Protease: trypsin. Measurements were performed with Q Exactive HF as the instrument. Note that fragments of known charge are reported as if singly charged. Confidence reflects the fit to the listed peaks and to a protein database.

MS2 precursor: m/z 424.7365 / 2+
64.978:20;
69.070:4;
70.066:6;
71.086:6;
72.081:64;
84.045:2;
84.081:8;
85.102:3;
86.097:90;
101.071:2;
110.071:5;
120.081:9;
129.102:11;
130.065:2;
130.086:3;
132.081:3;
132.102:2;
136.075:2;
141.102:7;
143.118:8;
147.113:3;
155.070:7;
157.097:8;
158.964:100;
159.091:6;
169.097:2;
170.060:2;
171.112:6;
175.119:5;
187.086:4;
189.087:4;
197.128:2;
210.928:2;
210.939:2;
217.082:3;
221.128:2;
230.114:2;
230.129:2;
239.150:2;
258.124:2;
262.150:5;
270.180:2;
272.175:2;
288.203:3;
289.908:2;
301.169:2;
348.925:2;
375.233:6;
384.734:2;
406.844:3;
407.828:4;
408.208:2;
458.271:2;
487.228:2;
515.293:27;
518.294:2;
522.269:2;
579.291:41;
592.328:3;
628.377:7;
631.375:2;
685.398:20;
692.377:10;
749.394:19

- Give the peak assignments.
  72.081 [imm(V)], 86.097 [imm(L/I)], 129.102 [a_2], 143.118 [internal-GI-CO], 157.097 [b_2], 171.112 [internal-GI], 175.119 [y_1], 262.150 [y_2], 270.180 [b_3], 375.233 [y_3], 458.271 [y_4-CH4SO], 515.293 [y_5-CH4SO], 522.269 [y_4], 579.291 [y_5], 628.377 [y_6-CH4SO], 685.398 [y_7-CH4SO], 692.377 [y_6], 749.394 [y_7]

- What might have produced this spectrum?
  #1 VGIGM(+15.99)ISR | confident, 99%

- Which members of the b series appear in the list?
  b2 and b3.

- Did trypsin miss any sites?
  No.

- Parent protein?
  Putative Na+(Li+)/H+ antiporter (NVIE_010660, A0A060HQ28), residues 344 to 351.

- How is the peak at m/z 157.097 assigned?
  m/z 157.097 = b_2; the first 2 residues (VG), charge 1+.